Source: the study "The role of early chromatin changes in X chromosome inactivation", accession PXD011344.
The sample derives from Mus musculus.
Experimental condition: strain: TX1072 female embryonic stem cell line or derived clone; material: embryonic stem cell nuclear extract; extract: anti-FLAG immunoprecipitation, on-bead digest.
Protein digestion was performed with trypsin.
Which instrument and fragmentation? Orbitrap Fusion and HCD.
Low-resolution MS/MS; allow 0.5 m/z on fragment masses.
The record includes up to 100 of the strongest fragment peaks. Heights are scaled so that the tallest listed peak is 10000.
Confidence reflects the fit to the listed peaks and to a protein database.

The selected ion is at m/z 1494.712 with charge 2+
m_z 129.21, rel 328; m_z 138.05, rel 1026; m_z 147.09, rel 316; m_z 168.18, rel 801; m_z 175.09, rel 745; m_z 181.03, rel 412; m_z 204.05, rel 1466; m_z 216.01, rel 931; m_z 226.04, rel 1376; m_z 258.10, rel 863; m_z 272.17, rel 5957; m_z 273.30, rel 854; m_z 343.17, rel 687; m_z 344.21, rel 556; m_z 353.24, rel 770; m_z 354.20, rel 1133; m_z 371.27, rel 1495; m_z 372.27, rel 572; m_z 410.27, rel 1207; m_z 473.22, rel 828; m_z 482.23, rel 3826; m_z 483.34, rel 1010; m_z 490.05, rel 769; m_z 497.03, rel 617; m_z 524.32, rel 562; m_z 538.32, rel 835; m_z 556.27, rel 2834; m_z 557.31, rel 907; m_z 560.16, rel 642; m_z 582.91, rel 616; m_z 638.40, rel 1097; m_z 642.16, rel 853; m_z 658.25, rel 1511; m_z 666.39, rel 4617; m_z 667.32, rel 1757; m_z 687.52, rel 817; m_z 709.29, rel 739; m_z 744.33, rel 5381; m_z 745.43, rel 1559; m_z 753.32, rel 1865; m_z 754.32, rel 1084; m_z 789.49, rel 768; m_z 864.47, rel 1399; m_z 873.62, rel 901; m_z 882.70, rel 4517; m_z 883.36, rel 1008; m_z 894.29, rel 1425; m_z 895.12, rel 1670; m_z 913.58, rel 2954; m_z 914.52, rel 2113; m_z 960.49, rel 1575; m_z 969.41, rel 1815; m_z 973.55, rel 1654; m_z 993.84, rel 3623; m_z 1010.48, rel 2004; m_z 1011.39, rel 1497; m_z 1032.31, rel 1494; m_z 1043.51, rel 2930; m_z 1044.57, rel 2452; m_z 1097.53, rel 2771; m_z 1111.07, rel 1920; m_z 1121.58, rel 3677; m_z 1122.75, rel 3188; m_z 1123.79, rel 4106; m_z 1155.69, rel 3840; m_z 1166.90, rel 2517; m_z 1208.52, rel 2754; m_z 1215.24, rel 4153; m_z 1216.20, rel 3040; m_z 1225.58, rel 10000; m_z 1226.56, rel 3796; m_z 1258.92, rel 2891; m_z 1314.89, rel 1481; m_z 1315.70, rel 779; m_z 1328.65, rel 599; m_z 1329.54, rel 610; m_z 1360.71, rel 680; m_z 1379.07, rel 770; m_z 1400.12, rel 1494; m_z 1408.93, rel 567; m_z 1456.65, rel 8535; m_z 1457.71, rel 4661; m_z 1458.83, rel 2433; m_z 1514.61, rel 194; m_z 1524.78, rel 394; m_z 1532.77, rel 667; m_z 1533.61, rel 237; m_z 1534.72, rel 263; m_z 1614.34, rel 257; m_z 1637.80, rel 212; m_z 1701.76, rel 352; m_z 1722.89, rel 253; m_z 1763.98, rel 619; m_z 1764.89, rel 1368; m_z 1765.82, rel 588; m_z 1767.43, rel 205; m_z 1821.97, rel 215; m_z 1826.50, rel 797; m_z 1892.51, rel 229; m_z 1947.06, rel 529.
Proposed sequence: SQQESPSPQQQPPLPPSSQSEGMGQVPR
Posterior probability: 99%
Elemental formula: C124H198N38O46S; Monoisotopic mass: 2987.4043 Da; From protein: Nuclear receptor corepressor 1 (Ncor1, Q60974); Location: 2035-2062; Precursor neutral mass: 2987.409 Da; Stretches of unproven order: S1-Q2, Q3-E4, S7-Q9, P12-L14, P15-Q19, S20-G22, G24-Q25
Ions assigned: 175.09 [y1], 216.01 [b2], 272.17 [y2], 353.24 [y3-H2O], 354.20 [y3-NH3], 371.27 [y3], 473.22 [b4], 482.23 [y4-NH3], 483.34 [y4-NH3 M+1], 538.32 [y5-H2O], 556.27 [y5], 557.31 [y5 M+1], 560.16 [b5], 687.52 [y6], 744.33 [b7 or y7], 873.62 [y17-H2O++ or y8], 882.70 [y17++], 960.49 [y9], 969.41 [b9], 1010.48 [y19++], 1097.53 [b10], 1166.90 [y22++], 1208.52 [b11-NH3], 1215.24 [y23++], 1225.58 [b11], 1226.56 [b11 M+1], 1258.92 [y24++], 1456.65 [y14], 1457.71 [y14 M+1], 1514.61 [b14-H2O], 1532.77 [b14], 1533.61 [b14 M+1], 1763.98 [y17]